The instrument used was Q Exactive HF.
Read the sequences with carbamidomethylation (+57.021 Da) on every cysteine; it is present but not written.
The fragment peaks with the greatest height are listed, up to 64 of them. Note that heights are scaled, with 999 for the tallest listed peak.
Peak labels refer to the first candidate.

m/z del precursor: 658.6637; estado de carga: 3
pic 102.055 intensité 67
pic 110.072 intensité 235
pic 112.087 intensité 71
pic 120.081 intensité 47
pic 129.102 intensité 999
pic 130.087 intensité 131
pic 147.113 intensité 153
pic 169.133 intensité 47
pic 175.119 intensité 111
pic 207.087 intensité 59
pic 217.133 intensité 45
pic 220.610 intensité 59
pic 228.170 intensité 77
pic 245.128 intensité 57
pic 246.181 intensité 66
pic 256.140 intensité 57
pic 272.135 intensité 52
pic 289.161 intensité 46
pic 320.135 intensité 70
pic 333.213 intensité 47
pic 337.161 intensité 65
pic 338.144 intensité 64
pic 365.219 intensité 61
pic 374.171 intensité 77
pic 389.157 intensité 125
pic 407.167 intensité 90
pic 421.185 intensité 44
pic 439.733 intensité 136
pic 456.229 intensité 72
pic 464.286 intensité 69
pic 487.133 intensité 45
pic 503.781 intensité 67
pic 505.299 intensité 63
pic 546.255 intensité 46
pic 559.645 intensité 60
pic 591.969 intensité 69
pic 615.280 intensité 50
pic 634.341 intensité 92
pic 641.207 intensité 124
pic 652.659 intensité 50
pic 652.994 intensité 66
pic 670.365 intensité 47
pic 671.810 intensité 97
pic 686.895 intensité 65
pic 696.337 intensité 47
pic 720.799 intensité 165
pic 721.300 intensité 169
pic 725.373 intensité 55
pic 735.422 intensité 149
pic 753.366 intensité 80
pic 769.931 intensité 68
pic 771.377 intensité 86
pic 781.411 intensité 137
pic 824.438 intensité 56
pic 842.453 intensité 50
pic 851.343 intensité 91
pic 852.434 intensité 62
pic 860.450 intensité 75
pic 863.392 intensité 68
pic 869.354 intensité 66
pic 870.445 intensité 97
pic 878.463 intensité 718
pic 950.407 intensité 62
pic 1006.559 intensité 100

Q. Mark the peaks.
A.
147.11 → y1 +K
246.18 → y2 +V
333.21 → y3 +S
505.30 → y5 +TA
634.34 → y6 +E
781.41 → y7 +F
878.46 → y8 +P
439.73 → y8 2+
1006.56 → y9 +K
503.78 → y9 2+
686.90 → y13 2+
735.42 → y14 2+ +P
591.97 → y16 3+ +HS[Phospho]
338.14 → b3 +EAH
869.35 → b8
129.10 → y1-H2O
130.09 → y1-NH3
228.17 → y2-H2O
860.45 → y8-H2O
769.93 → y15-H3PO4 2+
320.14 → b3-H2O
407.17 → b4-H3PO4
487.13 → b4-H2O
641.21 → b6-H2O
771.38 → b8-H3PO4
851.34 → b8-H2O
870.45 → b9-H3PO4
950.41 → b9-H2O
102.06 → a1
652.66 → precursor-H2O 3+
652.99 → precursor-NH3 3+
217.13 → internal PF-CO
245.13 → internal PF
365.22 → internal PGPL
374.17 → internal PFE
464.29 → internal PGPLV
546.26 → internal PFETA
110.07 → immonium H
120.08 → immonium F

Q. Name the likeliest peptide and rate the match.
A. EAHS[Phospho]PGPLVKPFETASVK, probability 99%